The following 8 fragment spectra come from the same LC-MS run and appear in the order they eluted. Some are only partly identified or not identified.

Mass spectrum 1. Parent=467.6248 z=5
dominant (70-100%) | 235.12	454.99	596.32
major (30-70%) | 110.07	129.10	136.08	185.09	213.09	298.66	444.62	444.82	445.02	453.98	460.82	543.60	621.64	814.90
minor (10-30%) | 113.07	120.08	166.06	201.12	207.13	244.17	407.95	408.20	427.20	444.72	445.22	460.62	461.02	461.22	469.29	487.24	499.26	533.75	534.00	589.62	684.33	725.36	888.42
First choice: DPAGMPHPETGKDLYEPSHGAK
Confidence in the match: 90%
Not ruled out: none in contention
Peak labels: {"y5": 499.26, "y6": 596.32, "y6++": 298.66, "y7": 725.36, "y8": 888.42, "y8++": 444.72, "y15++": 814.90, "y15+++": 543.60, "y17+++": 621.64, "y19+++": 684.33, "y21^5": 444.62, "b2": 213.09, "y1-H2O": 129.10, "y2-NH3": 201.12, "a2": 185.09, "internal PH-CO": 207.13, "internal PH": 235.12, "internal PHPE": 461.22, "H immonium": 110.07, "Y immonium": 136.08, "y21^5 iso1": 444.82, "y21^5 iso2": 445.02, "y21^5 iso3": 445.22}

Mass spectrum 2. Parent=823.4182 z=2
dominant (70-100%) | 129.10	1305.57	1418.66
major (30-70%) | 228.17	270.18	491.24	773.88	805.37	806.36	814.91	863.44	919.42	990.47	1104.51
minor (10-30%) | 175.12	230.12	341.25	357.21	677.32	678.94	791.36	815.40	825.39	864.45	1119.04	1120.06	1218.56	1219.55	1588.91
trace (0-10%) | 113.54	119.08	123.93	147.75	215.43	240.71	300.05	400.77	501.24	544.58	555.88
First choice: VKLSNNAQNWGMQR
Confidence in the match: 99%
Not ruled out: none in contention
Peak labels: {"y1": 175.12, "y4": 491.24, "y5": 677.32, "y6": 791.36, "y7": 919.42, "y8": 990.47, "y9": 1104.51, "y10": 1218.56, "y11": 1305.57, "y12": 1418.66, "y13++": 773.88, "b2": 228.17, "b3": 341.25, "precursor-NH3++": 814.91}

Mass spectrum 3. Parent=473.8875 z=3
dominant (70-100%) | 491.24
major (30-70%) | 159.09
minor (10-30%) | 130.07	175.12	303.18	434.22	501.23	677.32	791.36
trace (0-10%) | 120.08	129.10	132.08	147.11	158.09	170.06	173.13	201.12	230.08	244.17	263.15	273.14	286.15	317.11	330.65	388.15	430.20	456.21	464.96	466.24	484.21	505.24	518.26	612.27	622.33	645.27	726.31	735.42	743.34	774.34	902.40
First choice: LSN[Deamidated]NAQNWGMQR
Confidence in the match: 70%
Not ruled out: LSNN[Deamidated]AQNWGMQR (confidence 30%)
Same sequence; the site is what is uncertain.
Peak labels (first sequence): {"y1": 175.12, "y2": 303.18, "y3": 434.22, "y4": 491.24, "y5": 677.32, "y6": 791.36, "b2": 201.12, "b4": 430.20, "b5": 501.23, "b7": 743.34, "y1-NH3": 158.09, "y2-NH3": 286.15, "y5-NH3++": 330.65, "y6-NH3": 774.34, "y7-NH3": 902.40, "y11-NH3++": 645.27, "b5-NH3": 484.21, "b6-NH3": 612.27, "b7-NH3": 726.31, "a2": 173.13, "internal N[Deamidated]N": 230.08, "internal SN[Deamidated]NA": 388.15, "W immonium": 159.09}

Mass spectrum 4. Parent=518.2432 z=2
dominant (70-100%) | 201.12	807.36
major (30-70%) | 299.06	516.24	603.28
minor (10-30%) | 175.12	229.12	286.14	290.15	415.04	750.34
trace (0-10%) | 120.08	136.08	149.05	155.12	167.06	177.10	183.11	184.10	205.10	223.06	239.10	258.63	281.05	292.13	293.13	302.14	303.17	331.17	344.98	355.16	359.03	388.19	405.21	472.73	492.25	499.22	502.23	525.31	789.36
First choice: N[Deamidated]LGFSPEDR
Confidence in the match: 99%
Not ruled out: none in contention
Peak labels: {"y1": 175.12, "y2": 290.15, "y4": 516.24, "y4++": 258.63, "y5": 603.28, "y5++": 302.14, "y6": 750.34, "y7": 807.36, "b2": 229.12, "b3": 286.14, "y4-NH3": 499.22, "y5-H2O++": 293.13, "y7-H2O": 789.36, "b5-H2O": 502.23, "a2": 201.12, "internal GF-CO": 177.10, "internal GF": 205.10, "internal GFS": 292.13, "internal LGFS": 405.21, "F immonium": 120.08}

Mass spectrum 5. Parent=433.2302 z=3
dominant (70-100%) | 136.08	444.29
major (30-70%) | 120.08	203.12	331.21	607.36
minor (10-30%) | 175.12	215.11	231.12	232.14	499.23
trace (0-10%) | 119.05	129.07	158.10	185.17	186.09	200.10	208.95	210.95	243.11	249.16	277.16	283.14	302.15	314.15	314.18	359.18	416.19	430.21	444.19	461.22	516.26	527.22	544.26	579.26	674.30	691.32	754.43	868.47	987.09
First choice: MVAGANFYIVGR
Confidence in the match: 99%
Not ruled out: none in contention
Peak labels: {"y1": 175.12, "y2": 232.14, "y3": 331.21, "y4": 444.29, "y5": 607.36, "y6": 754.43, "y7": 868.47, "b2": 231.12, "b3": 302.15, "b4": 359.18, "b5": 430.21, "b6": 544.26, "b7": 691.32, "y2-NH3": 215.11, "y3-NH3": 314.18, "b6-NH3": 527.22, "b7-NH3": 674.30, "a2": 203.12, "a6": 516.26, "internal AG": 129.07, "internal AN": 186.09, "internal AGA": 200.10, "internal GAN": 243.11, "internal YI-CO": 249.16, "internal YI": 277.16, "internal AGAN": 314.15, "F immonium": 120.08, "Y immonium": 136.08}

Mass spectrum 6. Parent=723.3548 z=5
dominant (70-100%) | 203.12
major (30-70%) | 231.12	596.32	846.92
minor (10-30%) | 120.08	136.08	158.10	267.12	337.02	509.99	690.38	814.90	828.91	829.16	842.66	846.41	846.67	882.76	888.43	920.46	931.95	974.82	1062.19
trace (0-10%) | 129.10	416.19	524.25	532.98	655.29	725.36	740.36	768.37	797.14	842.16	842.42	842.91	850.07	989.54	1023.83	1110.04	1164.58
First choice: MVAGANFYIVGRDPAGMPHPETGKDLYEPSHGAK
Confidence in the match: 90%
Not ruled out: none in contention
Peak labels: {"y6": 596.32, "y7": 725.36, "y8": 888.43, "y15++": 814.90, "y17++": 931.95, "y21++": 1110.04, "y21+++": 740.36, "y25+++": 882.76, "y26+++": 920.46, "y27+++": 974.82, "y28+++": 1023.83, "b2": 231.12, "y1-H2O": 129.10, "a2": 203.12, "F immonium": 120.08, "Y immonium": 136.08}

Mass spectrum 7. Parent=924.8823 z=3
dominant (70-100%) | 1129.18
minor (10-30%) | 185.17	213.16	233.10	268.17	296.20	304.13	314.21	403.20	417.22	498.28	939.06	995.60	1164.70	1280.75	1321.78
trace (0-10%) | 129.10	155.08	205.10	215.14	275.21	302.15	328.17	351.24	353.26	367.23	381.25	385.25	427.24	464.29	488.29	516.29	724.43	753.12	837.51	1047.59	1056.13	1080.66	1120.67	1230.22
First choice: VLTMAPGLITLEIVPFRVAAYNKKK
Confidence in the match: 90%
Not ruled out: none in contention
Peak labels: {"y2": 275.21, "y11": 1321.78, "y16++": 939.06, "y17++": 995.60, "y19++": 1080.66, "y20++": 1129.18, "y21++": 1164.70, "y22++": 1230.22, "y23++": 1280.75, "b2": 213.16, "b3": 314.21, "b5": 516.29, "y1-H2O": 129.10, "y20-NH3++": 1120.67, "b3-H2O": 296.20, "b4-H2O": 427.24, "b5-H2O": 498.28, "a2": 185.17, "a5": 488.29, "internal PG": 155.08, "internal TM-CO": 205.10, "internal LT": 215.14, "internal TM": 233.10, "internal PGL": 268.17, "internal TMA": 304.13, "internal PGLI": 381.25, "internal GLIT": 385.25, "internal LTMA": 417.22}

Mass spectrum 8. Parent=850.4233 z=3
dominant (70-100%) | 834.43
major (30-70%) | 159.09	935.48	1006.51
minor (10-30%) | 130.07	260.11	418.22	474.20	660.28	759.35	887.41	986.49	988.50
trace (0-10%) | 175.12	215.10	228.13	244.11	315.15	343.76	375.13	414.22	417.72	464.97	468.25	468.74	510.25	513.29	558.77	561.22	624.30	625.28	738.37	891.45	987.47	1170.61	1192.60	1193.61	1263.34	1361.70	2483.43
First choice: VDMQWVQVLAEGWATPLNGFMR isolated at M+1
Confidence in the match: 90%
Not ruled out: none in contention
Peak labels: {"y1": 175.12, "y4": 510.25, "y5": 624.30, "y7": 834.43, "y7++": 417.72, "y8": 935.48, "y8++": 468.25, "y9": 1006.51, "y10": 1192.60, "b2": 215.10, "b4": 474.20, "b5": 660.28, "b6": 759.35, "b7": 887.41, "b8": 986.49, "b10": 1170.61, "y9-H2O": 988.50, "internal VQ": 228.13, "internal GW": 244.11, "internal MQ": 260.11, "internal QW": 315.15, "internal DMQ": 375.13, "internal QWV": 414.22, "internal WVQV": 513.29, "internal DMQW": 561.22, "W immonium": 159.09, "y7++ iso1": 418.22, "y10 iso1": 1193.61}

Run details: Species sampled: Homo sapiens. The digestion used trypsin. The peptide ions were fragmented by HCD.